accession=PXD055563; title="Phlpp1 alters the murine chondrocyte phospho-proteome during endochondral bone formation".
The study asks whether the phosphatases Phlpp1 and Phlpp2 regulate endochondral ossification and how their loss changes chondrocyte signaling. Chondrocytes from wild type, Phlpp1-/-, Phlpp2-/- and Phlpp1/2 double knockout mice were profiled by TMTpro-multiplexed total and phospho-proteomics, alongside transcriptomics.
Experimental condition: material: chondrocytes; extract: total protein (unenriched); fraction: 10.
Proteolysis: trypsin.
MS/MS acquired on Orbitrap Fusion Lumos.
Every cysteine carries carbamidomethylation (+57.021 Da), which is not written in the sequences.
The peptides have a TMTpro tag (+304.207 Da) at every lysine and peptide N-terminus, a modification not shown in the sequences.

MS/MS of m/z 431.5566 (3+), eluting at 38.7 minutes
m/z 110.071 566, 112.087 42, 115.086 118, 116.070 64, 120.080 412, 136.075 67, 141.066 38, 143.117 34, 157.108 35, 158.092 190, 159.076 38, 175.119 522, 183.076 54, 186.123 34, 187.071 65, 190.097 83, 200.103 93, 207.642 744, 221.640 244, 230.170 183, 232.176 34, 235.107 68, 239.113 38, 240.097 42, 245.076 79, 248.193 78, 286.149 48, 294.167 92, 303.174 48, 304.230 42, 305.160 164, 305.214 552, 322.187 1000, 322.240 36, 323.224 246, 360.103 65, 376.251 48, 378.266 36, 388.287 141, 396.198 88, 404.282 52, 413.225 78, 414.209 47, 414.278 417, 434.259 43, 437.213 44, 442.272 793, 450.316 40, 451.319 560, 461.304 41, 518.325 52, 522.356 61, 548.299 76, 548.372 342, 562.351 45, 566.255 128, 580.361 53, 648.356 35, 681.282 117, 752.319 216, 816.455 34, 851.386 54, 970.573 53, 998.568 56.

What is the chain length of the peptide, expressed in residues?
A total of 8 residues.

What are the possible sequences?
1. HVADEDFR, 0.99

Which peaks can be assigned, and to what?
y(2) 322.19; b(1) 442.27; imm(H) 110.07; intact tag 305.21; y(1) 175.12; a(1) 414.28; imm(F) 120.08; b(1)++ 221.64; y(6) 752.32; y(1)-NH3 158.09; y(2)-NH3 305.16; y(4) 566.26; y(5) 681.28; int DE 245.08; int AD 187.07; int DED 360.10; y(7) 851.39; y(3) 437.21; imm(R-NH3) 112.09; int AD-CO 159.08; y(1)-H2O 157.11

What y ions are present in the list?
y1, y2, y3, y4, y5, y6 and y7.